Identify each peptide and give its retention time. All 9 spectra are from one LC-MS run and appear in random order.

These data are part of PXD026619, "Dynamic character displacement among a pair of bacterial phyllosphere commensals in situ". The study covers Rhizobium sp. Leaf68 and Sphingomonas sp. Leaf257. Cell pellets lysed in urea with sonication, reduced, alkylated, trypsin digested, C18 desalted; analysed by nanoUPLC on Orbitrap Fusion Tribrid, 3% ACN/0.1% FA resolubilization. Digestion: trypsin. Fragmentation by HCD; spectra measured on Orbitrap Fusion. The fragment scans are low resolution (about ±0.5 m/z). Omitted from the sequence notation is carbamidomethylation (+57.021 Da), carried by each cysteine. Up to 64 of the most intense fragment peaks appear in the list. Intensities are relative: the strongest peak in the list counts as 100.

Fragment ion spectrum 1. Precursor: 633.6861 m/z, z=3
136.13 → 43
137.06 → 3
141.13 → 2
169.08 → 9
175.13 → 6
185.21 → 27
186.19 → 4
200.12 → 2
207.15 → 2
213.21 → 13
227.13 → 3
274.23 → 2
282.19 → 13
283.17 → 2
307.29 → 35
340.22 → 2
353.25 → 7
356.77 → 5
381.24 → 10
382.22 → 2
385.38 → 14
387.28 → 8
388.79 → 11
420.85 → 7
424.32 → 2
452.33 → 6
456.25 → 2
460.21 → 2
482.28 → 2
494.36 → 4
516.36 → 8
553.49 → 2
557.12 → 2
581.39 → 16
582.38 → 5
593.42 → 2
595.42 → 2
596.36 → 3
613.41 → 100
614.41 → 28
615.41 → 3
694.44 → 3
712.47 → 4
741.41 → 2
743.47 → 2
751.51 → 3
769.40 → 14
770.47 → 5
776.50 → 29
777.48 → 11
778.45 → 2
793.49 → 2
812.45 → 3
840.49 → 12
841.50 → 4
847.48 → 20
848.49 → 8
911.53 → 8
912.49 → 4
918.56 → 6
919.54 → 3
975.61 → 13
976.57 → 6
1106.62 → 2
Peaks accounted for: 136.13 (Imm-Y); 175.13 (y1); 185.21 (a2); 213.21 (b2); 274.23 (y2); 282.19 (a3); 307.29 (y5++); 353.25 (a4); 381.24 (b4); 382.22 (b4 isotope); 387.28 (y3); 388.79 (y6++); 424.32 (y7++); 494.36 (b5); 516.36 (y4); 593.42 (b6); 595.42 (y5-H2O); 596.36 (y5-NH3); 613.41 (y5); 614.41 (y5 isotope); 694.44 (y13-H2O++); 776.50 (y6); 777.48 (y6 isotope); 793.49 (b8); 847.48 (y7); 848.49 (y7 isotope); 918.56 (y8); 919.54 (y8 isotope); 975.61 (y9); 976.57 (y9 isotope); 1106.62 (y10)
Matches:
- LVPALVAEMGAAYPELVR, 0.99
RT: 103.5 min

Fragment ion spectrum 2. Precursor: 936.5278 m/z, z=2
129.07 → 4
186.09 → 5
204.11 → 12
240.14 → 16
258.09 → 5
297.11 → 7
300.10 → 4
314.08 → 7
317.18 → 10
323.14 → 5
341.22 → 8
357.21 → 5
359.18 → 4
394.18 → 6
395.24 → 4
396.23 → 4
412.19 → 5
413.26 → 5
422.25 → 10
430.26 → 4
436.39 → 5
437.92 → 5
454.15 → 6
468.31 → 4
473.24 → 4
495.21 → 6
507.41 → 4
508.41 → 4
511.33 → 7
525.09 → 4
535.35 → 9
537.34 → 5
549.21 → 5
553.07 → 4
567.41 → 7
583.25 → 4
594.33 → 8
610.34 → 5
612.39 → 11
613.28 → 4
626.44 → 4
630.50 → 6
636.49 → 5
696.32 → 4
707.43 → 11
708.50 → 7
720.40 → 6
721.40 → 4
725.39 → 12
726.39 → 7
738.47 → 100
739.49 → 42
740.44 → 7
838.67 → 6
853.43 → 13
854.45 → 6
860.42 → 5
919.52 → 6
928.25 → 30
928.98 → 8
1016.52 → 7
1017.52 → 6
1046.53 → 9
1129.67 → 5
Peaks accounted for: 129.07 (y1-H2O); 186.09 (y2-H2O); 204.11 (y2); 240.14 (b3-H2O); 258.09 (b3); 300.10 (y3-NH3); 317.18 (y3); 357.21 (b4); 430.26 (a5); 473.24 (y5); 511.33 (b6-H2O); 612.39 (b7-H2O); 613.28 (b7-H2O isotope); 720.40 (y8-H2O); 725.39 (b8-H2O); 738.47 (y8); 739.49 (y8 isotope); 853.43 (y9); 854.45 (y9 isotope); 1016.52 (y10); 1129.67 (y11)
Matches:
- GTVVTATILYDPPAGVIGK, 0.99
RT: 88.2 min

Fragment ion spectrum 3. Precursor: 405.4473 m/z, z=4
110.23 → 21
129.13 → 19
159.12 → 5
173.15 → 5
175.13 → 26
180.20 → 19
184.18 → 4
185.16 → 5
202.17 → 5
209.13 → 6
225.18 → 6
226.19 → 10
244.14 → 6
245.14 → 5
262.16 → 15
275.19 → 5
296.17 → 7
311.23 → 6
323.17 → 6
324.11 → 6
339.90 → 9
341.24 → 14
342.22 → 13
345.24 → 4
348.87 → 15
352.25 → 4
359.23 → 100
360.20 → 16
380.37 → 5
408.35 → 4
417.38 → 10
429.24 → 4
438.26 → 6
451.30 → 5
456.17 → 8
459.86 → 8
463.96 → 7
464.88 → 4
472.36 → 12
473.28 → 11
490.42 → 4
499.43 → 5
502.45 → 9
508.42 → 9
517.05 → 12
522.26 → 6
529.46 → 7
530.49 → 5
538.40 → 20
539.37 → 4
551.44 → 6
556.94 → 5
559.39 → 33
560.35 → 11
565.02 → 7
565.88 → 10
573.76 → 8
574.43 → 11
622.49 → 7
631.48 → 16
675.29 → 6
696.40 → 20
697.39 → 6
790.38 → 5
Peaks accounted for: 110.23 (Imm-H); 175.13 (y1); 202.17 (a2); 244.14 (y2-H2O); 262.16 (y2); 341.24 (y3-H2O or b3-NH3); 348.87 (y6++); 359.23 (y3); 360.20 (y3 isotope); 417.38 (y7++); 456.17 (b4-NH3); 472.36 (y4); 502.45 (y14+++); 538.40 (y10++); 559.39 (y5); 560.35 (y5 isotope); 573.76 (y11++); 574.43 (b11++); 631.48 (y12++); 696.40 (y6); 697.39 (y6 isotope)
Matches:
- NDKDAGGQHHSIPSR, 0.99
RT: 13.7 min

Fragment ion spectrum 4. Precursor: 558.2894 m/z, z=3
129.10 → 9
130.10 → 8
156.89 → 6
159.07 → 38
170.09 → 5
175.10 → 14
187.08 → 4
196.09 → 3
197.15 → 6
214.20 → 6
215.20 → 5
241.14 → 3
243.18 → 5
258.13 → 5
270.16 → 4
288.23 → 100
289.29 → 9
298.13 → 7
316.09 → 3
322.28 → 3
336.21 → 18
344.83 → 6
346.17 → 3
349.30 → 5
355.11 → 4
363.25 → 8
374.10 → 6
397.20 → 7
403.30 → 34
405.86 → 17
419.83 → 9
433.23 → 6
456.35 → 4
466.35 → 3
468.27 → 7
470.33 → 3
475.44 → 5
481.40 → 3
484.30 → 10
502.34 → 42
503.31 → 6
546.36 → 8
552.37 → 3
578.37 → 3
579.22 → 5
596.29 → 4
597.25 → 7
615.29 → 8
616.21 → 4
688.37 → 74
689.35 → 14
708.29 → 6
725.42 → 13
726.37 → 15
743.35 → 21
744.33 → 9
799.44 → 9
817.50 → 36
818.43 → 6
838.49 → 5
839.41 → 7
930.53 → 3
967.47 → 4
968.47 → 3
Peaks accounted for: 159.07 (Imm-W); 175.10 (y1); 214.20 (a2); 288.23 (y2); 363.25 (b6-H2O++); 403.30 (y3); 419.83 (b7-H2O++); 468.27 (b4-NH3); 484.30 (y4-H2O or b8-H2O++); 502.34 (y4); 503.31 (y4 isotope); 596.29 (b5-H2O); 688.37 (y5); 689.35 (y5 isotope); 725.42 (b6-H2O); 726.37 (b6-NH3); 743.35 (b6); 744.33 (b6 isotope); 799.44 (y6-H2O); 817.50 (y6); 818.43 (y6 isotope); 838.49 (b7-H2O); 839.41 (b7-NH3); 930.53 (y7); 967.47 (b8-H2O)
Matches:
- QIKDEEIEWVDLR, 0.99
RT: 71.1 min

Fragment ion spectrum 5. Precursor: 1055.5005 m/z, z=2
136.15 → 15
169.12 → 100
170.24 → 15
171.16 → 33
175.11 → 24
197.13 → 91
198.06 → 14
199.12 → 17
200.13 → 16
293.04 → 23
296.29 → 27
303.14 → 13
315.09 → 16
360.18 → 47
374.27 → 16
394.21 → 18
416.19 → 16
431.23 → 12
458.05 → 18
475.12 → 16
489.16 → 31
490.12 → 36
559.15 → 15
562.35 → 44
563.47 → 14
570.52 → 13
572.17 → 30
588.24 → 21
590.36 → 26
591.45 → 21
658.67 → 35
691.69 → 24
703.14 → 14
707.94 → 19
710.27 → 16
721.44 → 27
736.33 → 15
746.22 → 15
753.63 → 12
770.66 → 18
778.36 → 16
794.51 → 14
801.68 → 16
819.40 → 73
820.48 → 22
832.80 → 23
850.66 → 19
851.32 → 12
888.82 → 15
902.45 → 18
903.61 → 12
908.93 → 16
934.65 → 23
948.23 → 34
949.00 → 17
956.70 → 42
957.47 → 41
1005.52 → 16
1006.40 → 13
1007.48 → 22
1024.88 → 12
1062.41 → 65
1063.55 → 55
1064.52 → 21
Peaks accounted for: 136.15 (Imm-Y); 171.16 (a2); 175.11 (y1); 199.12 (b2); 296.29 (b3); 303.14 (y3); 374.27 (y4); 562.35 (y6); 563.47 (y6 isotope); 819.40 (y8); 820.48 (y8 isotope); 956.70 (y17++); 1005.52 (y9); 1006.40 (y9 isotope); 1062.41 (y10); 1063.55 (y10 isotope)
Matches:
- VVPVYETMEGWQESTAGAR, 0.99
RT: 79.1 min

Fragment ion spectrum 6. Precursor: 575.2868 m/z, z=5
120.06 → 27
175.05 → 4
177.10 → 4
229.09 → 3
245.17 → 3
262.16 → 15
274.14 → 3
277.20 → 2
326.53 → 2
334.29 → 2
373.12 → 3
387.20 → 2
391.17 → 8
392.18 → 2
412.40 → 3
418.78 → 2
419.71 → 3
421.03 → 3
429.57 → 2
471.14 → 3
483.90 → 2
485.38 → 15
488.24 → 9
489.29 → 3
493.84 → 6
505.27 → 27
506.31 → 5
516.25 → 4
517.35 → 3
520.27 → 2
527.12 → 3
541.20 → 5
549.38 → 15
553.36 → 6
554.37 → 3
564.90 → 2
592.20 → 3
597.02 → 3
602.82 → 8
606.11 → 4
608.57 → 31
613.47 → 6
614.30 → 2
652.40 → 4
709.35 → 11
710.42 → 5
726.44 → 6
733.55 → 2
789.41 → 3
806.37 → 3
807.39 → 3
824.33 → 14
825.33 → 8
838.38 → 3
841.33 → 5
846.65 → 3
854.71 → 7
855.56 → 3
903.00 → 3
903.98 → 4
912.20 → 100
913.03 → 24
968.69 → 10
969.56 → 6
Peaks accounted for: 120.06 (Imm-F); 175.05 (y1); 245.17 (y2-NH3); 262.16 (y2); 391.17 (y3); 392.18 (y3 isotope); 485.38 (b8++); 488.24 (y4-NH3); 489.29 (y4-NH3 isotope); 505.27 (y4); 506.31 (y4 isotope); 549.38 (b9++); 608.57 (b15+++); 652.40 (y5); 709.35 (y6); 710.42 (y6 isotope); 806.37 (y7-H2O); 824.33 (y7); 825.33 (y7 isotope); 841.33 (b7); 912.20 (b15++); 968.69 (b16++)
Matches:
- MHRGETEQQIVRLEDILDGFNESR, 0.99
RT: 91.3 min

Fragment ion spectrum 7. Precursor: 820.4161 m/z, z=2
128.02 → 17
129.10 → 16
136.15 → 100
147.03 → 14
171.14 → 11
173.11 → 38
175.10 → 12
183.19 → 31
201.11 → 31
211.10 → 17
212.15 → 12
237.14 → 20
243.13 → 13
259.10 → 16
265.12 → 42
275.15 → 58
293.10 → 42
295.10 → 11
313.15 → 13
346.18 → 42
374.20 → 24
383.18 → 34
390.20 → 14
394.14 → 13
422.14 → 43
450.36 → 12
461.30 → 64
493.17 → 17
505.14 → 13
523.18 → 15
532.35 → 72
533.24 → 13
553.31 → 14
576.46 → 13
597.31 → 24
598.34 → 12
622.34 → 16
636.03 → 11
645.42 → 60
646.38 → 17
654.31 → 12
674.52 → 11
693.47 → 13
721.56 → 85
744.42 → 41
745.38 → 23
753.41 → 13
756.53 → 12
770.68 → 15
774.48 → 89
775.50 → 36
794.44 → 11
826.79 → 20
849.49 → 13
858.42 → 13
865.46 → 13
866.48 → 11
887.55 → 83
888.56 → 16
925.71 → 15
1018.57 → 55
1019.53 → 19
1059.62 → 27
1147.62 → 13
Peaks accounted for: 136.15 (Imm-Y); 147.03 (y1); 173.11 (a2); 183.19 (b2-H2O); 201.11 (b2); 275.15 (y3); 346.18 (b3-H2O); 374.20 (y4); 461.30 (y5); 493.17 (b4); 532.35 (y6); 533.24 (y6 isotope); 622.34 (b5); 645.42 (y7); 646.38 (y7 isotope); 753.41 (b6); 774.48 (y8); 775.50 (y8 isotope); 887.55 (y9); 888.56 (y9 isotope); 1018.57 (y10); 1019.53 (y10 isotope); 1147.62 (y11)
Matches:
- VTYEEMLELASVGAK, 0.99
RT: 92.6 min

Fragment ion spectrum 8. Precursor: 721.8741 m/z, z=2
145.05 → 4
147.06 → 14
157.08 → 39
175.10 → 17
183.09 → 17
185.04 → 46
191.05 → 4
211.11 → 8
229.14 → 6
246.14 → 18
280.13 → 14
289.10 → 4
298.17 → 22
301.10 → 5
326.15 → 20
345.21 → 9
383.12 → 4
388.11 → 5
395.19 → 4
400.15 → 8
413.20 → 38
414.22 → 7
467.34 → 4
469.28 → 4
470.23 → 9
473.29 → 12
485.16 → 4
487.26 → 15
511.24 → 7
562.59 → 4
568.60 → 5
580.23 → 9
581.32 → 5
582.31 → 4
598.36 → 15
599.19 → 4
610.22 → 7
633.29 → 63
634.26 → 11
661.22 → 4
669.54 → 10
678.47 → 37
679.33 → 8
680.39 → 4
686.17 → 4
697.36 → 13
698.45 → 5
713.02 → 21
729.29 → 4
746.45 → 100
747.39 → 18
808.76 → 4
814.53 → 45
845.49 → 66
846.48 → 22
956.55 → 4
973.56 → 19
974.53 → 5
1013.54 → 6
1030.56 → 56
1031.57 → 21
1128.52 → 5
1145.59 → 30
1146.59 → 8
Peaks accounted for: 157.08 (a2); 175.10 (y1); 185.04 (b2); 229.14 (y2-NH3); 246.14 (y2); 280.13 (b3-H2O); 298.17 (b3); 345.21 (y3); 395.19 (b4-H2O); 413.20 (b4); 414.22 (b4 isotope); 470.23 (b5); 473.29 (y4); 487.26 (y8++); 580.23 (b6-H2O); 598.36 (b6); 599.19 (b6 isotope); 633.29 (y5); 634.26 (y5 isotope); 669.54 (y12-H2O++); 678.47 (y12++); 697.36 (b7); 698.45 (b7 isotope); 713.02 (precursor-H2O++); 729.29 (y6-NH3); 746.45 (y6); 747.39 (y6 isotope); 845.49 (y7); 846.48 (y7 isotope); 956.55 (y8-NH3); 973.56 (y8); 974.53 (y8 isotope); 1013.54 (y9-NH3); 1030.56 (y9); 1031.57 (y9 isotope); 1128.52 (y10-NH3); 1145.59 (y10); 1146.59 (y10 isotope)
Matches:
- SPIDGQVICQVAR, 0.99
RT: 55.0 min

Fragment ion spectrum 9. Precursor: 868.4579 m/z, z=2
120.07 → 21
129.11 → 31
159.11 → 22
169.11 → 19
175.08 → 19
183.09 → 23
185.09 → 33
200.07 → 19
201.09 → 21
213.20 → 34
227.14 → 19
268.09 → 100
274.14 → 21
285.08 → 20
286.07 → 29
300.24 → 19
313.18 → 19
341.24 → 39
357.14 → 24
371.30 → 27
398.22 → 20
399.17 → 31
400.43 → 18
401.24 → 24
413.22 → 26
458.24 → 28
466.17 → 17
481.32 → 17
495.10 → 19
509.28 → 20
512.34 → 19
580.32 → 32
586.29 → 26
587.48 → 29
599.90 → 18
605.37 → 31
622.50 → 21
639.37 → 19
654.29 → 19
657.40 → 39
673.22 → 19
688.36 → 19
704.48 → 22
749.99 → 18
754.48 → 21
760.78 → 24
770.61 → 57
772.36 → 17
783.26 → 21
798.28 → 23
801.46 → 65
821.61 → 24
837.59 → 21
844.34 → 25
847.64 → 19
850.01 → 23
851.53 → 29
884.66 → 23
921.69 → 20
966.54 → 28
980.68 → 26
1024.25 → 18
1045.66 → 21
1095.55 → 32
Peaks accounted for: 159.11 (a2); 169.11 (b2-H2O); 175.08 (y1); 268.09 (b3-H2O); 274.14 (y2); 286.07 (b3); 371.30 (a4); 399.17 (b4); 458.24 (y4); 512.34 (b5); 587.48 (y5); 688.36 (y6); 770.61 (b7); 851.53 (y7); 966.54 (y8); 1095.55 (y9)
Matches:
- VSVLIEEDYTELAVR, 0.99
RT: 86.3 min